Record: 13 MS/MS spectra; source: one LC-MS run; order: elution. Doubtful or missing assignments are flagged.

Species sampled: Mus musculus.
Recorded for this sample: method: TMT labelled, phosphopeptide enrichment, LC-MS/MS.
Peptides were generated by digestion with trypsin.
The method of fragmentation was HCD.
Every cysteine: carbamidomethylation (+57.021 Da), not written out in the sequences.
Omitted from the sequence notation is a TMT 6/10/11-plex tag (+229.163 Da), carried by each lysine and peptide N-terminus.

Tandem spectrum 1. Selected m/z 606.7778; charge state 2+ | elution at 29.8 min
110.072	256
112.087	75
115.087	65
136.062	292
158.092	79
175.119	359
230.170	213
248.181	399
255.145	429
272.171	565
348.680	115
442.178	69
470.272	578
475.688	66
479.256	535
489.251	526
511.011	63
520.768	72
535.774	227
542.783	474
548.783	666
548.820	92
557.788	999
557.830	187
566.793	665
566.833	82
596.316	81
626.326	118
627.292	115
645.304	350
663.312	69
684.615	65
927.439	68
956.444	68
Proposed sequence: GSDSS(+79.97)PTPR
Posterior probability: 85%
Also possible: GSDS(+79.97)SPTPR 10%
Chemical formula: C43[13C]4H79N13[15N]O21P | Precursor error: +2.0 ppm | Backbone bonds with an ion: 4 of 8 | Protein: Syntaphilin (Snph, Q80U23) | Measured neutral mass: 1211.541 Da | Order not fixed by the main ion series: G1-D3, S4-S5, P6-T7
Peak labels (best match): 175.119 -> y1; 272.171 -> y2; 470.272 -> y4; 489.251 -> b3; 158.092 -> y1-NH3; 255.145 -> y2-NH3; 626.326 -> y6-H3PO4; 645.304 -> b5-H3PO4; 557.788 -> p-H3PO4++; 112.087 -> imm(R-NH3); 230.170 -> intact tag

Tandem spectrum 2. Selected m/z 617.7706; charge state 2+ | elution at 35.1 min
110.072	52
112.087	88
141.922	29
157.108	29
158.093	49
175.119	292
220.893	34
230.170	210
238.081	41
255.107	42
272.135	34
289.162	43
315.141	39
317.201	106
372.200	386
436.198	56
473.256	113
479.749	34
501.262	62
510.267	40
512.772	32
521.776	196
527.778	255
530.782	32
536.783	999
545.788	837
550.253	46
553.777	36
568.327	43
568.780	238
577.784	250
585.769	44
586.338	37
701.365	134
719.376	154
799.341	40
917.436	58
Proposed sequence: SSS(+79.97)LDM(+15.99)NR
Posterior probability: 50%
Also possible: SS(+79.97)SLDM(+15.99)NR 45%
Protein: RalBP1-associated Eps domain-containing protein 1 (Reps1, O54916) | Measured neutral mass: 1233.527 Da
Peak labels (best match): 175.119 -> y1; 289.162 -> y2; 436.198 -> y3; 317.201 -> b1; 799.341 -> b5; 157.108 -> y1-H2O; 158.093 -> y1-NH3; 272.135 -> y2-NH3; 372.200 -> y3-CH4SO; 473.256 -> b3-H3PO4; 586.338 -> b4-H3PO4; 701.365 -> b5-H3PO4; 568.780 -> p-H3PO4++; 585.769 -> p-CH4SO++; 112.087 -> imm(R-NH3); 230.170 -> intact tag

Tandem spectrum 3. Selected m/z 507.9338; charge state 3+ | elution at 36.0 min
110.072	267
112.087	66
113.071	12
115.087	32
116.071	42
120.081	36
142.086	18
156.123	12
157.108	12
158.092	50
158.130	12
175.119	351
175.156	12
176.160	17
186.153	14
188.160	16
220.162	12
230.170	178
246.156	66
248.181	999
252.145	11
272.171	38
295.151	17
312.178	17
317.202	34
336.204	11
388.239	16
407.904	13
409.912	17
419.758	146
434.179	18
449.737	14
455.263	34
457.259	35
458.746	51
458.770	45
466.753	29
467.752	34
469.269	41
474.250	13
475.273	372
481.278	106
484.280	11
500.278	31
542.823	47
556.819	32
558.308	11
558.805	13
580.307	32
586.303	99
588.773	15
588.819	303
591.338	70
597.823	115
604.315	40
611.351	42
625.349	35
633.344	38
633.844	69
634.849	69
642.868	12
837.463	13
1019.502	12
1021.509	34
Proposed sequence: SASPQRS(+79.97)ARPR
Posterior probability: 85%
Also possible: SAS(+79.97)PQRSARPR 15%
Chemical formula: C56[13C]4H106N22[15N]O21P | Precursor error: +1.3 ppm | Backbone bonds with an ion: 5 of 10 | Measured neutral mass: 1520.780 Da | Order not fixed by the main ion series: P4-R9
Peak labels (best match): 175.119 -> y1; 272.171 -> y2; 317.202 -> b1; 388.239 -> b2; 475.273 -> b3; 157.108 -> y1-H2O; 158.092 -> y1-NH3; 457.259 -> b3-H2O; 625.349 -> b10-H3PO4++; 112.087 -> imm(R-NH3); 230.170 -> intact tag

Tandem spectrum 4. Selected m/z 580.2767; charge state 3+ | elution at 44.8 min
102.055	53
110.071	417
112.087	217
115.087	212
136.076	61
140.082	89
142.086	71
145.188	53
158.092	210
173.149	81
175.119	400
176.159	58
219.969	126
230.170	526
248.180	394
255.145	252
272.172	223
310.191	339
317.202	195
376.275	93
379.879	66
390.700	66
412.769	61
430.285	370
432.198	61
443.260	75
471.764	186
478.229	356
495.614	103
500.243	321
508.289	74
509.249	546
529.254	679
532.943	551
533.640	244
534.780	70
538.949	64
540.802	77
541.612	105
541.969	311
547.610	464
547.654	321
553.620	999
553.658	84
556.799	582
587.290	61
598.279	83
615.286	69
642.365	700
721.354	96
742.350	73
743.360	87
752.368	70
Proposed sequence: SLPDSGRTS(+79.97)PCPR
Posterior probability: 95%
Chemical formula: C65[13C]4H117N21[15N]O26PS | Precursor error: +0.6 ppm | Backbone bonds with an ion: 8 of 12 | Protein: Disks large-associated protein 3 (Dlgap3, Q6PFD5) | Measured neutral mass: 1737.808 Da | Order not fixed by the main ion series: P3-D4, S5-R7, T8-S9
Peak labels: 175.119 -> y1; 272.172 -> y2; 432.198 -> y3; 529.254 -> y4; 317.202 -> b1; 430.285 -> b2; 642.365 -> b4; 471.764 -> b7++; 158.092 -> y1-NH3; 255.145 -> y2-NH3; 598.279 -> y5-H3PO4; 500.243 -> y9-H3PO4++; 556.799 -> b9-H3PO4++; 112.087 -> imm(R-NH3); 230.170 -> intact tag

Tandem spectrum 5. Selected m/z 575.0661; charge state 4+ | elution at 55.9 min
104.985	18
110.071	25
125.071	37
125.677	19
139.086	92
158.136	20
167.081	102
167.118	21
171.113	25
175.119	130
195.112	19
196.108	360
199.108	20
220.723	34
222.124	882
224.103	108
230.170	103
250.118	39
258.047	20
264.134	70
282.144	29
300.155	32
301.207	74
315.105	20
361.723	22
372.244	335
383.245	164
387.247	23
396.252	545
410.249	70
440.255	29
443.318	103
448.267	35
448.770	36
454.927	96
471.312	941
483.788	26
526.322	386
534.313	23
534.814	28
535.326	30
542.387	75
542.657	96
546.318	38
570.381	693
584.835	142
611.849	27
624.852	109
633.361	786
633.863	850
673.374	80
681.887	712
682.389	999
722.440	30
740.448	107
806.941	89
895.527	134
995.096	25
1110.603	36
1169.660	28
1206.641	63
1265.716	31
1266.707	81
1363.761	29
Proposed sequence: AAVVTS(+79.97)PPPTTAPHKER
Posterior probability: 90%
Also possible: AAVVT(+79.97)SPPPTTAPHKER 5%
Chemical formula: C93[13C]8H168N25[15N]2O31P | Precursor error: +0.3 ppm | Backbone bonds with an ion: 11 of 16 | Protein: Alpha-adducin (Add1, Q9QYC0) | Measured neutral mass: 2296.235 Da | Order not fixed by the main ion series: T5-P7, P13-E16
Peak labels (best match): 175.119 -> y1; 895.527 -> y5; 448.267 -> y5++; 483.788 -> y6++; 534.313 -> y7++; 584.835 -> y8++; 1265.716 -> y9; 633.361 -> y9++; 681.887 -> y10++; 454.927 -> y10+++; 301.207 -> b1; 372.244 -> b2; 471.312 -> b3; 570.381 -> b4; 624.852 -> y9-NH3++; 673.374 -> y10-NH3++; 740.448 -> b6-H3PO4; 443.318 -> a3; 542.387 -> a4; 167.118 -> internal-PP-CO; 171.113 -> internal-AV; 195.112 -> internal-PP; 199.108 -> internal-PT; 282.144 -> internal-PTT-H2O; 300.155 -> internal-PTT; 110.071 -> imm(H); 230.170 -> intact tag; 448.770 -> y5++ M+1; 534.814 -> y7++ M+1; 633.863 -> y9++ M+1; 682.389 -> y10++ M+1

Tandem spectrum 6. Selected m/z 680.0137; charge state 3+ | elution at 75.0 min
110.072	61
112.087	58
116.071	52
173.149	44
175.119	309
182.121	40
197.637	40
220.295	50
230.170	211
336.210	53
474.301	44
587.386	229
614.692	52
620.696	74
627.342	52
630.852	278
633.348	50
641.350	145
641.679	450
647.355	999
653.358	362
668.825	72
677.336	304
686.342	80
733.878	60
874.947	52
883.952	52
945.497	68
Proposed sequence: RERPGS(+79.97)TGEGDLVSLR
Posterior probability: 45%
Also possible: RERPGST(+79.97)GEGDLVSLR 40%
Protein: G protein-regulated inducer of neurite outgrowth 1 (Gprin1, Q3UNH4) | Measured neutral mass: 2037.019 Da
Peak labels (best match): 175.119 -> y1; 474.301 -> y4; 587.386 -> y5; 945.497 -> y9; 336.210 -> b3++; 677.336 -> b11-H3PO4++; 733.878 -> b12-H3PO4++; 647.355 -> p-H3PO4+++; 112.087 -> imm(R-NH3); 230.170 -> intact tag

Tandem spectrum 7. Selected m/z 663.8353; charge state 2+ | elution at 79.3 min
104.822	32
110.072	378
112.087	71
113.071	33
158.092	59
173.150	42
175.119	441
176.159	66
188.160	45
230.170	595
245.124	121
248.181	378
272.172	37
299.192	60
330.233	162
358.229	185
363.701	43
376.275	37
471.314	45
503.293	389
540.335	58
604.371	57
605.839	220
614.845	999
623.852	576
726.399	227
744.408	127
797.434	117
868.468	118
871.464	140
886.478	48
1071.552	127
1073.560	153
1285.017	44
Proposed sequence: QLS(+79.97)ADAAVSR
Posterior probability: 99%
Chemical formula: C49[13C]4H93N15[15N]O21P | Precursor error: +1.3 ppm | Backbone bonds with an ion: 4 of 9 | Protein: Protein phosphatase 1 regulatory subunit 29 (Elfn2, Q68FM6) | Measured neutral mass: 1325.656 Da | Order not fixed by the main ion series: S3-D5, A6-S9
Peak labels: 175.119 -> y1; 503.293 -> y5; 358.229 -> b1; 471.314 -> b2; 158.092 -> y1-NH3; 245.124 -> y2-NH3; 871.464 -> y9-H3PO4; 540.335 -> b3-H3PO4; 726.399 -> b5-H3PO4; 797.434 -> b6-H3PO4; 868.468 -> b7-H3PO4; 330.233 -> a1; 614.845 -> p-H3PO4++; 112.087 -> imm(R-NH3); 230.170 -> intact tag

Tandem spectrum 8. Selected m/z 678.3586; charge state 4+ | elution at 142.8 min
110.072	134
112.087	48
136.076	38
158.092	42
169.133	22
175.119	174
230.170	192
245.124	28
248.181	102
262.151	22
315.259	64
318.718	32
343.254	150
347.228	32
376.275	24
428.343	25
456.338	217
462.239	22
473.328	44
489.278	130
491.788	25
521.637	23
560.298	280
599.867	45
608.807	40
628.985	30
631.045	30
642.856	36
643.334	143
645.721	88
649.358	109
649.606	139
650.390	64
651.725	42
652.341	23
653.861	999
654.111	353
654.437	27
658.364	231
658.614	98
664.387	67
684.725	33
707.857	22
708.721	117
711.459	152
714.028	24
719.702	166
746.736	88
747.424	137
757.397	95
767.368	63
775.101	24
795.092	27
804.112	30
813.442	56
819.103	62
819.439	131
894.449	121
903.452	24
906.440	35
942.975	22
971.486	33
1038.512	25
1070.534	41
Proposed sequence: LLPTGPPHREPS(+79.97)PVRYDNLSR
Posterior probability: 99%
Chemical formula: C114[13C]4H190N34[15N]O36P | Precursor error: +3.6 ppm | Backbone bonds with an ion: 12 of 20 | Protein: Palmitoyltransferase ZDHHC5 (Zdhhc5, Q8VDZ4) | Measured neutral mass: 2709.405 Da | Order not fixed by the main ion series: P3-T4, P6-R9, P11-S12, P13-V14, Y16-D17, N18-L19
Peak labels: 175.119 -> y1; 262.151 -> y2; 489.278 -> y4; 767.368 -> y6; 462.239 -> y7++; 560.298 -> y9++; 343.254 -> b1; 456.338 -> b2; 654.437 -> b4; 711.459 -> b5; 599.867 -> b9++; 664.387 -> b10++; 158.092 -> y1-NH3; 245.124 -> y2-NH3; 906.440 -> y7-NH3; 643.334 -> y11-H3PO4++; 707.857 -> y12-H3PO4++; 747.424 -> b12-H3PO4++; 315.259 -> a1; 428.343 -> a2; 653.861 -> p-H3PO4++++; 110.072 -> imm(H); 112.087 -> imm(R-NH3); 136.076 -> imm(Y); 230.170 -> intact tag; 654.111 -> p-H3PO4++++ M+1

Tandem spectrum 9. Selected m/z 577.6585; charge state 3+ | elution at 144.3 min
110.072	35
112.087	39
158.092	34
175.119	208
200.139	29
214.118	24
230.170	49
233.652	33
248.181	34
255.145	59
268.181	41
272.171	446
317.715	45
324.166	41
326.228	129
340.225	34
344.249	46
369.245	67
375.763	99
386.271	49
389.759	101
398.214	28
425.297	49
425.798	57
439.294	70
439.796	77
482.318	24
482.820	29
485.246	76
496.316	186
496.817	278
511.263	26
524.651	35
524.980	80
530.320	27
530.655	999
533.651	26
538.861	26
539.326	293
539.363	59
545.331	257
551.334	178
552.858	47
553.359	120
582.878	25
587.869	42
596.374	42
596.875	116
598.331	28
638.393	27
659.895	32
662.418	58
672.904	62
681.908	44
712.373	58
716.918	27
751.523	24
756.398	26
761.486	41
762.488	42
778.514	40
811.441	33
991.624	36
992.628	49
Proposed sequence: RPPVVVNLSTS(+79.97)PR
Posterior probability: 90%
Chemical formula: C70[13C]4H129N21[15N]O23P | Precursor error: +5.4 ppm | Backbone bonds with an ion: 9 of 12 | Protein: Apical junction component 1 homolog (Ajm1, A2AJA9) | Measured neutral mass: 1729.954 Da | Order not fixed by the main ion series: P2-V4, T10-S11
Peak labels: 175.119 -> y1; 272.171 -> y2; 386.271 -> b1; 340.225 -> b4++; 778.514 -> b5; 389.759 -> b5++; 439.294 -> b6++; 991.624 -> b7; 496.316 -> b7++; 552.858 -> b8++; 596.374 -> b9++; 158.092 -> y1-NH3; 255.145 -> y2-NH3; 756.398 -> y7-H3PO4; 233.652 -> b2-NH3++; 662.418 -> b4-NH3; 761.486 -> b5-NH3; 112.087 -> imm(R-NH3); 230.170 -> intact tag; 439.796 -> b6++ M+1

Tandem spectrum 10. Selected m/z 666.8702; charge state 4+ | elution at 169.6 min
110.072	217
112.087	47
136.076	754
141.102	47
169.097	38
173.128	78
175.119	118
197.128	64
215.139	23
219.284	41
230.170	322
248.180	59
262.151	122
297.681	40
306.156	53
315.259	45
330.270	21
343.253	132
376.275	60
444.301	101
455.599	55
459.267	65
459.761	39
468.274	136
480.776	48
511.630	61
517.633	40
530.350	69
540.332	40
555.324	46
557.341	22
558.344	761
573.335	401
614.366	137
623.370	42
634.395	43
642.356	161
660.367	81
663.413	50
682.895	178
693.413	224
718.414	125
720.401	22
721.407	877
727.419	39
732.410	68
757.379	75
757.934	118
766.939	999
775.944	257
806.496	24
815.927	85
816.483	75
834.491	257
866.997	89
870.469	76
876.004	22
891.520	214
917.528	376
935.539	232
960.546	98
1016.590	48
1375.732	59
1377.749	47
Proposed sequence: ITNYLTVPAHKLDS(+79.97)PTLSR
Posterior probability: 99%
Chemical formula: C111[13C]8H197N28[15N]2O36P | Precursor error: +2.4 ppm | Backbone bonds with an ion: 10 of 18 | Protein: Sodium/hydrogen exchanger 1 (Slc9a1, Q61165) | Measured neutral mass: 2663.452 Da | Order not fixed by the main ion series: P8-S14, P15-L17
Peak labels: 175.119 -> y1; 262.151 -> y2; 573.335 -> y5; 815.927 -> y12++; 343.253 -> b1; 444.301 -> b2; 558.344 -> b3; 721.407 -> b4; 834.491 -> b5; 935.539 -> b6; 555.324 -> y5-H2O; 642.356 -> y6-H3PO4; 757.379 -> y7-H3PO4; 870.469 -> y8-H3PO4; 614.366 -> y9-H3PO4++; 682.895 -> y10-H3PO4++; 718.414 -> y11-H3PO4++; 766.939 -> y12-H3PO4++; 866.997 -> y14-H3PO4++; 540.332 -> b3-H2O; 816.483 -> b5-H2O; 917.528 -> b6-H2O; 1016.590 -> b7-H2O; 315.259 -> a1; 530.350 -> a3; 693.413 -> a4; 806.496 -> a5; 141.102 -> internal-PA-CO; 169.097 -> internal-PA; 197.128 -> internal-VP; 215.139 -> internal-LT; 306.156 -> internal-PAH; 663.413 -> internal-PAHK; 891.520 -> internal-PAHKLD; 110.072 -> imm(H); 112.087 -> imm(R-NH3); 136.076 -> imm(Y); 230.170 -> intact tag

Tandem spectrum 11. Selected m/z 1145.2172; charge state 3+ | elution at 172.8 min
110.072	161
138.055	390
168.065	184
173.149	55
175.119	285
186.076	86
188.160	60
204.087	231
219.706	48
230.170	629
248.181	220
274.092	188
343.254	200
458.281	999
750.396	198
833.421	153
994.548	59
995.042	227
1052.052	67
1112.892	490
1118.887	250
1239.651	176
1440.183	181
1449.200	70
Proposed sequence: LDPYDS(+79.97)SEDDKEYVGFATLPNQVHR
Posterior probability: 55%
Also possible: LDPYDSS(+79.97)EDDKEYVGFATLPNQVHR 35%
Protein: Septin-4 (Septin4, P28661) | Measured neutral mass: 3432.630 Da
Peak labels (best match): 175.119 -> y1; 750.396 -> y6; 1239.651 -> y11; 994.548 -> y15++; 1052.052 -> y16++; 343.254 -> b1; 458.281 -> b2; 833.421 -> b5; 110.072 -> imm(H); 230.170 -> intact tag

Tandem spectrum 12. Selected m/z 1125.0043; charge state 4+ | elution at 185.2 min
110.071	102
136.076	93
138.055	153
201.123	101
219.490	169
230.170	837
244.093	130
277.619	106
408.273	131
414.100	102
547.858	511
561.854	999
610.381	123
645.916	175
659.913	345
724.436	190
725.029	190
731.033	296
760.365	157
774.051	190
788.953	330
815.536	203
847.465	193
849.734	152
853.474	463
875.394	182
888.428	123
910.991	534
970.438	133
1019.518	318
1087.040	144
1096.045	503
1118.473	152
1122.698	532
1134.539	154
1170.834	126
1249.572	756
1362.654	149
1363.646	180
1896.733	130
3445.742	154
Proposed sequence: LKDLGHPVEEEDES(+79.97)GDQEDDDDEIDDGDKDQDI
Posterior probability: 90%
Chemical formula: C173[13C]12H286N42[15N]3O82P | Precursor error: +5.3 ppm | Backbone bonds with an ion: 13 of 32 | Protein: General vesicular transport factor p115 (Uso1, Q9Z1Z0) | Measured neutral mass: 4495.988 Da | Order not fixed by the main ion series: L1-D3, L4-H6, E13-E23, G27-D28, K29-I33
Peak labels: 847.465 -> y5; 1019.518 -> y7; 1134.539 -> y8; 1249.572 -> y9; 1362.654 -> y10; 815.536 -> b3; 408.273 -> b3++; 1122.698 -> b6; 561.854 -> b6++; 610.381 -> b7++; 659.913 -> b8++; 724.436 -> b9++; 788.953 -> b10++; 853.474 -> b11++; 910.991 -> b12++; 1096.045 -> b16-H3PO4++; 244.093 -> internal-DQ; 110.071 -> imm(H); 230.170 -> intact tag; 1363.646 -> y10 M+1

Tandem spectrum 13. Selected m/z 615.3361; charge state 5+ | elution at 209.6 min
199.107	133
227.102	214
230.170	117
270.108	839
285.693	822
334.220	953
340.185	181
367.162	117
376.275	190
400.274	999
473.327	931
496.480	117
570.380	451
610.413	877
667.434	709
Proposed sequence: GIPLPTGDTS(+79.97)PEPELLPGDPLPPPK
Posterior probability: 55%
Also possible: GIPLPT(+79.97)GDTSPEPELLPGDPLPPPK 20%; GIPLPTGDT(+79.97)SPEPELLPGDPLPPPK 10%
Protein: Eukaryotic translation initiation factor 3 subunit G (Eif3g, Q9Z1D1) | Measured neutral mass: 3071.644 Da
Peak labels (best match): 376.275 -> y1; 473.327 -> y2; 570.380 -> y3; 285.693 -> y3++; 667.434 -> y4; 334.220 -> y4++; 400.274 -> b2; 610.413 -> b4; 199.107 -> internal-PT; 227.102 -> internal-PE; 270.108 -> internal-PGD; 340.185 -> internal-PEL; 367.162 -> internal-PGDP; 230.170 -> intact tag